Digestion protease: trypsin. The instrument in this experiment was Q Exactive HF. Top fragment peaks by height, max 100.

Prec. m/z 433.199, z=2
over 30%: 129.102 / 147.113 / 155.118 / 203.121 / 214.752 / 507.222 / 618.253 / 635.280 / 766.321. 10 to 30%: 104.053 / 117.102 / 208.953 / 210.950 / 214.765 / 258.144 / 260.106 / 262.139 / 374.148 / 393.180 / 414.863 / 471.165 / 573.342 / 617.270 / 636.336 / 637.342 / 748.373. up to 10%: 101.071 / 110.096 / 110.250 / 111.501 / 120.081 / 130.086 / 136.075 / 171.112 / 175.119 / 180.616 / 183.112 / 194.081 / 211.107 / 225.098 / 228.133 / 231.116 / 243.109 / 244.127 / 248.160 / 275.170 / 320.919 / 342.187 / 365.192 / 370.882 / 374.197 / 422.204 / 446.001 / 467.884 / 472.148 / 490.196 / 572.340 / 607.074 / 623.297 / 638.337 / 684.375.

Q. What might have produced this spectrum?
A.
* VMQNMDK: 99%

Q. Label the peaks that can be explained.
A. [(101.071, "imm(Q)"), (104.053, "imm(M)"), (129.102, "y1-H2O"), (130.086, "y1-NH3"), (147.113, "y1"), (203.121, "a2"), (231.116, "b2"), (243.109, "int. QN"), (244.127, "y2-H2O"), (260.106, "int. MQ"), (262.139, "y2"), (374.148, "int. MQN"), (393.180, "y3"), (490.196, "y4-NH3"), (507.222, "y4"), (617.270, "y5-H2O"), (618.253, "y5-NH3"), (635.280, "y5"), (766.321, "y6")]

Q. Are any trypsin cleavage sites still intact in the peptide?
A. No, none.

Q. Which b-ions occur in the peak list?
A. b2.

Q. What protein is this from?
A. Acriflavin resistance protein (NAMH_1438, B9L642, Nautilia profundicola), residues 176 to 182.

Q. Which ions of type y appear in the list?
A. y1, y2, y3, y4, y5 and y6.